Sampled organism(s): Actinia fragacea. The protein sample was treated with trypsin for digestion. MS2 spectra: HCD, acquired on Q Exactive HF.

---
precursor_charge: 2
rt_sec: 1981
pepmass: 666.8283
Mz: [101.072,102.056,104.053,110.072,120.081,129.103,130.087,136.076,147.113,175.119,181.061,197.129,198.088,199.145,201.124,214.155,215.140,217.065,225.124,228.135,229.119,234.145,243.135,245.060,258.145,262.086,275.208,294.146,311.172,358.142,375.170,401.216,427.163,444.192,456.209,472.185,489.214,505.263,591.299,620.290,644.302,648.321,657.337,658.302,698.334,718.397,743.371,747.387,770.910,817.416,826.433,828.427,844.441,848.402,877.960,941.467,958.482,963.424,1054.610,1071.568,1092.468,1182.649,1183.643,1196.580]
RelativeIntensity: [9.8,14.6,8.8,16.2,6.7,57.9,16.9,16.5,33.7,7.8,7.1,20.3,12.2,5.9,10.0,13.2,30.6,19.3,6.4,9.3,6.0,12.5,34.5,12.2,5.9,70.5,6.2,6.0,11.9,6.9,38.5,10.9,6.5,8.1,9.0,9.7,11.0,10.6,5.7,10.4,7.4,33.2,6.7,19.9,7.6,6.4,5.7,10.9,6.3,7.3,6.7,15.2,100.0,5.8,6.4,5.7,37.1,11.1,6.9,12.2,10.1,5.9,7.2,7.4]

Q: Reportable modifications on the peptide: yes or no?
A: Yes, report oxidation on M1.

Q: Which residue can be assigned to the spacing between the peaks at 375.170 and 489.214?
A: Peak-to-peak difference 114.044; matches asparagine (N), residue mass 114.043.

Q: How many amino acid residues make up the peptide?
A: It contains 12 residues.

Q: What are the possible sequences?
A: M[+15.9949]NLNPVGSDLEK, probability 0.99

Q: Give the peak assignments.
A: imm. E at 102.056, imm. M at 104.053, y1-H2O at 129.103, y1-NH3 at 130.087, y1 at 147.113, internal PV at 197.129, b2-CH4SO at 198.088, internal DL-CO at 201.124, internal LE-CO at 215.140, internal LE-H2O at 225.124, internal NL at 228.135, internal DL at 229.119, internal LE at 243.135, b2-NH3 at 245.060, y2-H2O at 258.145, b2 at 262.086, b3-CH4SO at 311.172, b3-NH3 at 358.142, b3 at 375.170, internal PVGSD at 456.209, b4-NH3 at 472.185, b4 at 489.214, y5 at 591.299, y6 at 648.321, y7 at 747.387, y8-H2O at 826.433, y8 at 844.441, y9-NH3 at 941.467, y9 at 958.482, y10 at 1071.568

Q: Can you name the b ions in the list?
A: b2, b3 and b4.

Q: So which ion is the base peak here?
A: Peak at m/z 844.441, assigned y8: the last 8 residues (PVGSDLEK), charge 1+.

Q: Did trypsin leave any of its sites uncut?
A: It has none.